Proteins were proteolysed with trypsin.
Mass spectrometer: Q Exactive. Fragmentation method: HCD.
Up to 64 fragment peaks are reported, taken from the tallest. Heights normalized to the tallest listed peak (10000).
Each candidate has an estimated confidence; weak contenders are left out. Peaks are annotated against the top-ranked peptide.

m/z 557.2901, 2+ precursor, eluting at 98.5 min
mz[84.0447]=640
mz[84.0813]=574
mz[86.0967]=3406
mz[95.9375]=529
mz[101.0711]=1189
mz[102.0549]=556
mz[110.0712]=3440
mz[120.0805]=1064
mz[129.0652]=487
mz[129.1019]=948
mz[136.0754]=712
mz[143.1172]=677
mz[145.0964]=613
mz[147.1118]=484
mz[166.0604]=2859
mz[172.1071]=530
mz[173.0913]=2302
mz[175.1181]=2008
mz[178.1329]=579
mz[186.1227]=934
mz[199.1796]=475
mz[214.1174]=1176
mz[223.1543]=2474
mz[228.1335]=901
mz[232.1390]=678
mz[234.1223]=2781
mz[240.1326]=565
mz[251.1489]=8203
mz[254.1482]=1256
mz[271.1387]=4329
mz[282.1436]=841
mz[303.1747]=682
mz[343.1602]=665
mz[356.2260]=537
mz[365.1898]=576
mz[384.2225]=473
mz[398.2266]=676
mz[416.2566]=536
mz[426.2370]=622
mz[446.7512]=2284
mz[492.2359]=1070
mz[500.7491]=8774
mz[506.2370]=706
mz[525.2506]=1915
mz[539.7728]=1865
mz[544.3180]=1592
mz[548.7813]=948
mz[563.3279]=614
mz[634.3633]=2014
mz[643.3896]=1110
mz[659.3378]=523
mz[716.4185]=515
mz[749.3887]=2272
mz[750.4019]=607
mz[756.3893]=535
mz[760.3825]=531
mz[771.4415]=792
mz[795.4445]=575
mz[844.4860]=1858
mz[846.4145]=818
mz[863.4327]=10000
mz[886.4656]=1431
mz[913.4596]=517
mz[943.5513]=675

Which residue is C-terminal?
That is arginine (R).

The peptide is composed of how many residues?
Length: 9 residues.

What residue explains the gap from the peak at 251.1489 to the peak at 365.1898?
The observed gap, 114.0409, agrees with the residue mass of asparagine (N), 114.0429.

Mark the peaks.
84.0447 imm. Q-NH3, 86.0967 imm. L/I, 101.0711 imm. Q, 110.0712 imm. H, 120.0805 imm. F, 175.1181 y1, 223.1543 a2, 251.1489 b2, 365.1898 b3, 492.2359 y8-NH3++, 500.7491 y8++, 548.7813 precursor-NH3++, 563.3279 y4, 634.3633 y5, 749.3887 y6, 863.4327 y7

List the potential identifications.
- LHNDALQFR (99%)

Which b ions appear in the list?
b2 and b3.

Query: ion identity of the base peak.
The ion y7 accounts for m/z 863.4327: the last 7 residues (NDALQFR), charge 1+.